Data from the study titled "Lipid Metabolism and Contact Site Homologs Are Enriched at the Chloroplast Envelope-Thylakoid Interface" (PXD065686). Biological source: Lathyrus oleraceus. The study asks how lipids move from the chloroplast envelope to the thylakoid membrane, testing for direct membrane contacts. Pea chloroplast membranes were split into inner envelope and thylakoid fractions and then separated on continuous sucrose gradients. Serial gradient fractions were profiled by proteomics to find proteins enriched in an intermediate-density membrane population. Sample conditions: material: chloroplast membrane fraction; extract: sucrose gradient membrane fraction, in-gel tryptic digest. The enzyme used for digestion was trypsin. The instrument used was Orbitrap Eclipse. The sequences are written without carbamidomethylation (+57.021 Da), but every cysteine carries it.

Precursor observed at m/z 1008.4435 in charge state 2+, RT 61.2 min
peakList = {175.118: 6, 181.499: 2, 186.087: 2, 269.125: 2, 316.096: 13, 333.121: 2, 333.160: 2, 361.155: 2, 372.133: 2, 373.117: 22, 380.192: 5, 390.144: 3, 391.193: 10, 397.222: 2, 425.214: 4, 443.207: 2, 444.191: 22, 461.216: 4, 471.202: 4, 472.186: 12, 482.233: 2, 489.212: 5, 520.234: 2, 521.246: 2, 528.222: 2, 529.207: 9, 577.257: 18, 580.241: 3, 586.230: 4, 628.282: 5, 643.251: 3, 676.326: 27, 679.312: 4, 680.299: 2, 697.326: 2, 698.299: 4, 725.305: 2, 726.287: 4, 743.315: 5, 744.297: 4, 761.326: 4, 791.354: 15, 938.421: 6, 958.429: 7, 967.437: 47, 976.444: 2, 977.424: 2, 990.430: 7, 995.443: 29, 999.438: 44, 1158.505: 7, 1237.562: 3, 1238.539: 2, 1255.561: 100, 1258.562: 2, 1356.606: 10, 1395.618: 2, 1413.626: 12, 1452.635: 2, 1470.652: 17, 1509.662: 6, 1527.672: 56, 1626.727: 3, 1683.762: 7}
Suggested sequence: QGM(+15.99)GVGGGTPYGFDVGESER [secure]
Modifications: oxidation on M3; Calculated mass: 2014.8691 Da; Precursor mass error: +1.7 ppm; Intensity explained: 82%; Cleavages seen: 17 of 19; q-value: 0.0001; Source protein: peptidylprolyl isomerase (KIW84_062100, A0A9D4W605); Residues: 145-164; Species: Pisum sativum; Precursor neutral mass: 2014.872 Da
Fragment matches: y1 (175.12), y3 (391.19), y4 (520.23), y5 (577.26), y6 (676.33), y7 (791.35), y8 (938.42), y9 (995.44), y10 (1158.51), y11 (1255.56), y11^2+ (628.28), y12 (1356.61), y13 (1413.63), y14 (1470.65), y15 (1527.67), y16 (1626.73), y17 (1683.76), b2 (186.09), b3 (333.12), b4 (390.14), b5 (489.21), b9 (761.33), y9-H2O (977.42), y11-NH3 (1238.54), y13-H2O (1395.62), y14-H2O (1452.64), y15-H2O (1509.66), b3-CH4SO (269.13), b3-NH3 (316.10), b4-H2O (372.13), b4-NH3 (373.12), b5-CH4SO (425.21), b5-H2O (471.20), b5-NH3 (472.19), b6-CH4SO (482.23), b6-H2O (528.22), b6-NH3 (529.21), b7-NH3 (586.23), b8-NH3 (643.25), b9-CH4SO (697.33), b9-H2O (743.32), b9-NH3 (744.30), a5 (461.22), prec-CH4SO^2+ (976.44), prec-H2O^2+ (999.44), internal-GM(+15.99)GV (361.16), internal-PYGFD (580.24), internal-PYGFDV (679.31)